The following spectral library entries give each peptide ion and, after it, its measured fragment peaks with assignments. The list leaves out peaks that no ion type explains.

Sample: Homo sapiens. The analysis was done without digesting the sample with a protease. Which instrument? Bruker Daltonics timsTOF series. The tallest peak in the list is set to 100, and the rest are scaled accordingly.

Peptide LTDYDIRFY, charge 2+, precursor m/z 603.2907
312.152 2 b3-H2O
485.241 6 y3
495.167 5 internal TDYD
598.330 50 y4
713.353 43 y5
876.421 67 y6
991.449 100 y7
1024.499 3 b8
1074.477 16 y8-H2O
1092.495 69 y8
Match probability: 99%